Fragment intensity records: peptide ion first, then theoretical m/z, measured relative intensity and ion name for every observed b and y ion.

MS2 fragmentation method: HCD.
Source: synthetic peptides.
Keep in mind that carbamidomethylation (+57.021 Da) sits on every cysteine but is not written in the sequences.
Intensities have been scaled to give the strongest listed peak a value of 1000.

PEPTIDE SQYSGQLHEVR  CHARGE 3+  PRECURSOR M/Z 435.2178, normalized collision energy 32
175.119(267) "y1"
216.098(710) "b2"
270.648(205) "y4(2+)"
274.187(536) "y2"
327.190(132) "y5(2+)"
379.161(22) "b3"
391.219(53) "y6(2+)"
403.230(446) "y3"
419.730(447) "y7(2+)"
463.246(963) "y8(2+)"
540.289(1000) "y4"
544.778(464) "y9(2+)"
653.373(697) "y5"
781.432(90) "y6"
838.453(418) "y7"
925.485(330) "y8"

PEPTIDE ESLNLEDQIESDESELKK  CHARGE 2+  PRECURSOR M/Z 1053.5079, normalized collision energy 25
147.113(134) "y1"
275.208(238) "y2"
330.166(112) "b3"
388.292(206) "y3"
444.209(257) "b4"
517.334(91) "y4"
557.293(298) "b5"
604.366(298) "y5"
686.336(198) "b6"
710.844(75) "y12(2+)"
733.409(399) "y6"
801.362(274) "b7"
831.907(167) "y14(2+)"
848.436(126) "y7"
888.929(550) "y15(2+)"
929.421(106) "b8"
935.468(648) "y8"
945.471(313) "y16(2+)"
988.987(170) "y17(2+)"
1042.505(282) "b9"
1064.511(1000) "y9"
1171.548(75) "b10"
1177.595(483) "y10"
1305.653(445) "y11"
1420.680(747) "y12"
1549.723(727) "y13"
1662.807(239) "y14"
1776.850(96) "y15"

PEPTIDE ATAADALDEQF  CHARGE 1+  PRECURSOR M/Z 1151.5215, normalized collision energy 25
166.086(23) "y1"
173.092(41) "b2"
244.129(83) "b3"
294.145(235) "y2"
315.166(179) "b4"
423.187(92) "y3"
430.193(518) "b5"
501.230(1000) "b6"
538.214(93) "y4"
614.314(984) "b7"
651.298(300) "y5"
722.336(164) "y6"
729.341(807) "b8"
837.362(69) "y7"
858.384(680) "b9"
908.400(81) "y8"
979.437(64) "y9"
986.443(492) "b10"
1080.484(14) "y10"

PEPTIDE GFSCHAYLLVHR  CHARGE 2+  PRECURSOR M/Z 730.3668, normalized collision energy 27
175.119(281) "y1"
312.178(185) "y2"
411.246(320) "y3"
504.791(634) "y8(2+)"
584.806(333) "y9(2+)"
628.322(1000) "y10(2+)"
660.256(272) "b6"
800.478(839) "y6"
871.515(843) "y7"
1008.574(247) "y8"
1049.487(305) "b9"

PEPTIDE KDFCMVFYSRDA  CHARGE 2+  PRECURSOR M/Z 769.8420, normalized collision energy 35
244.129(481) "b2"
391.198(248) "b3"
448.215(302) "y4"
551.228(79) "b4"
611.278(389) "y5"
758.347(1000) "y6"
857.415(739) "y7"
988.456(671) "y8"
1148.486(535) "y9"
1295.555(473) "y10"
1410.582(267) "y11"

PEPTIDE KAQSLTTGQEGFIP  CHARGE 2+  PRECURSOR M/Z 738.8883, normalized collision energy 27
116.071(607) "y1"
229.155(279) "y2"
328.198(62) "b3"
415.230(30) "b4"
458.248(53) "b9(2+)"
522.770(147) "b10(2+)"
528.314(171) "b5"
551.280(541) "b11(2+)"
624.815(484) "b12(2+)"
629.362(106) "b6"
681.357(118) "b13(2+)"
730.409(79) "b7"
787.431(31) "b8"
915.489(130) "b9"
1044.532(121) "b10"
1101.553(502) "b11"
1248.622(1000) "b12"
1361.706(468) "b13"

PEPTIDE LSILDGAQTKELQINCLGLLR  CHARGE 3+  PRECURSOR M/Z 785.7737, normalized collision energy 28
175.119(130) "y1"
201.123(395) "b2"
288.203(83) "y2"
314.207(347) "b3"
366.215(24) "y6(2+)"
401.287(51) "y3"
423.237(38) "y7(2+)"
427.292(122) "b4"
458.309(300) "y4"
479.779(55) "y8(2+)"
542.318(98) "b5"
543.808(34) "y9(2+)"
571.393(166) "y5"
578.814(98) "b11(2+)"
599.340(48) "b6"
600.350(46) "y10(2+)"
635.356(55) "b12(2+)"
670.377(26) "b7"
699.385(131) "b13(2+)"
728.919(74) "y12(2+)"
731.423(208) "y6"
755.927(39) "b14(2+)"
779.443(138) "y13(2+)"
798.436(18) "b8"
812.949(25) "b15(2+)"
843.472(176) "y14(2+)"
845.466(591) "y7"
878.991(124) "y15(2+)"
892.964(22) "b16(2+)"
899.483(92) "b9"
907.501(630) "y16(2+)"
958.550(341) "y8"
965.015(1000) "y17(2+)"
1021.557(733) "y18(2+)"
1027.578(21) "b10"
1078.099(196) "y19(2+)"
1086.609(199) "y9"
1121.615(143) "y20(2+)"
1156.621(99) "b11"
1199.693(92) "y10"
1269.705(58) "b12"
1328.735(68) "y11"
1397.763(45) "b13"
1456.830(15) "y12"
1557.878(25) "y13"

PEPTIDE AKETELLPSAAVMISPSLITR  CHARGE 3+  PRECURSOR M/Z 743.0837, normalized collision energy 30
175.119(114) "y1"
200.139(60) "b2"
276.167(27) "y2"
343.713(150) "y6(2+)"
387.229(55) "y7(2+)"
520.785(63) "b10(2+)"
556.303(225) "b11(2+)"
559.272(42) "b5"
589.367(73) "y5"
605.838(118) "b12(2+)"
671.358(53) "b13(2+)"
672.356(119) "b6"
686.420(769) "y6"
773.452(1000) "y7"
785.440(337) "b7"
882.493(36) "b8"
886.536(607) "y8"
1017.576(475) "y9"
1040.562(106) "b10"
1111.599(318) "b11"
1116.645(94) "y10"
1187.682(39) "y11"
1210.668(159) "b12"
1341.708(102) "b13"

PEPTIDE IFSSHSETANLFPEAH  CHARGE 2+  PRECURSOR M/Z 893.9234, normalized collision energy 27
156.077(421) "y1"
227.114(248) "y2"
261.160(39) "b2"
348.192(20) "b3"
356.156(45) "y3"
445.206(27) "b8(2+)"
453.209(1000) "y4"
537.746(49) "b10(2+)"
572.283(94) "b5"
594.288(38) "b11(2+)"
600.278(221) "y5"
659.315(123) "b6"
667.822(27) "b12(2+)"
676.815(85) "y12(2+)"
713.362(42) "y6"
720.331(69) "y13(2+)"
763.847(500) "y14(2+)"
788.357(144) "b7"
816.389(40) "b15(2+)"
827.405(66) "y7"
837.381(70) "y15(2+)"
889.405(55) "b8"
898.442(48) "y8"
960.442(85) "b9"
999.489(79) "y9"
1074.485(191) "b10"
1128.532(62) "y10"
1187.569(288) "b11"
1215.564(156) "y11"
1334.638(503) "b12"
1352.623(52) "y12"
1439.655(19) "y13"
1526.687(35) "y14"
1560.733(54) "b14"
1631.770(112) "b15"

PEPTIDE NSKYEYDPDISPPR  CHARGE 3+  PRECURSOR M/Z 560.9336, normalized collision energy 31
175.119(94) "y1"
185.116(60) "y3(2+)"
202.082(35) "b2"
228.632(14) "y4(2+)"
272.172(66) "y2"
330.177(55) "b3"
369.224(497) "y3"
391.214(334) "y7(2+)"
450.690(14) "b7(2+)"
456.257(1000) "y4"
493.241(104) "b4"
569.341(492) "y5"
622.283(151) "b5"
684.367(354) "y6"
740.359(12) "y12(2+)"
781.420(361) "y7"
785.346(82) "b6"
896.447(12) "y8"
900.373(333) "b7"
1112.453(217) "b9"

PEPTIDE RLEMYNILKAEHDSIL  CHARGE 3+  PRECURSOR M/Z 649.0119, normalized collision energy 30
132.102(640) "y1"
245.186(347) "y2"
347.173(62) "b5(2+)"
399.235(112) "b3"
404.195(198) "b6(2+)"
460.737(116) "b7(2+)"
517.279(90) "b8(2+)"
530.276(312) "b4"
584.304(147) "y5"
616.845(92) "b10(2+)"
681.366(177) "b11(2+)"
693.339(214) "b5"
749.895(307) "b12(2+)"
784.384(94) "y7"
807.382(1000) "b6"
850.925(780) "b14(2+)"
907.467(284) "b15(2+)"
912.479(278) "y8"
920.466(472) "b7"
1025.563(162) "y9"
1033.550(248) "b8"

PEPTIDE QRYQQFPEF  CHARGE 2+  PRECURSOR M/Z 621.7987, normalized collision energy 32
166.086(472) "y1"
285.167(42) "b2"
295.129(70) "y2"
352.677(184) "b5(2+)"
392.182(637) "y3"
426.212(61) "b6(2+)"
539.250(120) "y4"
576.289(236) "b4"
704.347(557) "b5"
851.416(1000) "b6"
1077.511(200) "b8"